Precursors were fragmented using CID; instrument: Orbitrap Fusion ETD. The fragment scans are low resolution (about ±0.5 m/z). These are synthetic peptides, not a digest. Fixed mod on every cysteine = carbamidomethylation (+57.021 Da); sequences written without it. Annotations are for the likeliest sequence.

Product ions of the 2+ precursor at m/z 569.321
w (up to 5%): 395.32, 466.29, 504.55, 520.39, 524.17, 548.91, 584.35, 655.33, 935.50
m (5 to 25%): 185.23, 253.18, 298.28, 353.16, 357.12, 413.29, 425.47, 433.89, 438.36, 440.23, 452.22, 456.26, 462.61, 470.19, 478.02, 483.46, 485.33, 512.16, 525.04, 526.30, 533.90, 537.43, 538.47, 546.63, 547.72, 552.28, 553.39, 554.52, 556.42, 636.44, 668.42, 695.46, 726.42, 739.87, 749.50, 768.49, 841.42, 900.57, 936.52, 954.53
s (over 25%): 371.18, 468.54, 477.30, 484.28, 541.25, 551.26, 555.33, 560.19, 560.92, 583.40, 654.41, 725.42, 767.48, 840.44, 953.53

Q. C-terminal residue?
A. Histidine, symbol H.

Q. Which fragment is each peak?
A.
m/z 185.23: b2
m/z 298.28: b3
m/z 353.16: y3-H2O
m/z 371.18: y3
m/z 395.32: b4-H2O
m/z 413.29: b4
m/z 452.22: b5-H2O
m/z 466.29: y4-H2O
m/z 470.19: b5
m/z 477.30: y9++
m/z 484.28: y4
m/z 485.33: y4 isotope
m/z 533.90: y10++
m/z 555.33: y5
m/z 556.42: y5 isotope
m/z 560.19: precursor-H2O++
m/z 583.40: b6
m/z 584.35: b6 isotope
m/z 636.44: b7-H2O
m/z 654.41: b7
m/z 655.33: b7 isotope
m/z 668.42: y6
m/z 725.42: y7
m/z 726.42: y7 isotope
m/z 749.50: b8-H2O
m/z 767.48: b8
m/z 768.49: b8 isotope
m/z 840.44: y8
m/z 841.42: y8 isotope
m/z 935.50: y9-H2O
m/z 936.52: y9-NH3
m/z 953.53: y9
m/z 954.53: y9 isotope

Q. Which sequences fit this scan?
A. ALLDGLALNTH (99%)

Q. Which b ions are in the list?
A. b2, b3, b4, b5, b6, b7 and b8.

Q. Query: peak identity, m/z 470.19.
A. m/z 470.19, ion b5, the first 5 residues (ALLDG), charge 1+.

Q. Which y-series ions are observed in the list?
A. y3, y4, y5, y6, y7, y8, y9 and y10.